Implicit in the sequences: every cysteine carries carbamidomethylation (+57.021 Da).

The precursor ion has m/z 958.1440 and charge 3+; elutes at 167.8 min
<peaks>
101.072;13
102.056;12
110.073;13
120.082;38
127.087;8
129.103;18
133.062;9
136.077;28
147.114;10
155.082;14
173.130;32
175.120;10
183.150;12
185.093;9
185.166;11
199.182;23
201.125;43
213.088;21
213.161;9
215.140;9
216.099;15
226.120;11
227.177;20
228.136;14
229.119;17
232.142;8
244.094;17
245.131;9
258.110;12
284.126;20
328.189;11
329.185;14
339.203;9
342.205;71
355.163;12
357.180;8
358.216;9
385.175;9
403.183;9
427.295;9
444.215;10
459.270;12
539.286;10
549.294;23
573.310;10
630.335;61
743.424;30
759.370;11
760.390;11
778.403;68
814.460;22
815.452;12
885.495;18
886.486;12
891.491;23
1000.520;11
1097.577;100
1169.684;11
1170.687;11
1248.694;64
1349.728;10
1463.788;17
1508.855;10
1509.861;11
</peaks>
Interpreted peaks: Imm-Q at 101.072, Imm-E at 102.056, Imm-F at 120.082, a2 at 173.130, y1 at 175.120, b2 at 201.125, internal GGL at 228.136, y2 at 232.142, internal DAA at 258.110, internal PDA at 284.126, internal DVL at 328.189, internal QEP at 355.163, internal NLE at 357.180, b4-H2O at 385.175, b4 at 403.183, y5 at 459.270, y12++ at 549.294, y6 at 573.310, y7 at 630.335, y8 at 743.424, y9 at 814.460, y10 at 885.495, y11 at 1000.520, y12 at 1097.577
Best match: SLSDLGFNLEDVLDQEPDAALGNGGLGR
ID confidence: 0.90
Modifications: none; Chemical formula: C122H194N34O46; Calculated monoisotopic mass: 2871.3886 Da; Error: +7.5 ppm; Share of listed intensity explained: 44%; Protein: Alpha-1,4 glucan phosphorylase (GPH1, A0A1D8PQQ3); Location: 160-187; Neutral mass: 2871.410 Da; Residues the ladder does not order: S1-L2, S3-D4, L5-E16, G24-L26

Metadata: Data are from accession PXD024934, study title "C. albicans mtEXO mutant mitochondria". Species: Candida albicans. Sample conditions: material: isolated mitochondria; extract: FASP trypsin digest. Protease: trypsin. Measured on LTQ Orbitrap Elite (HCD).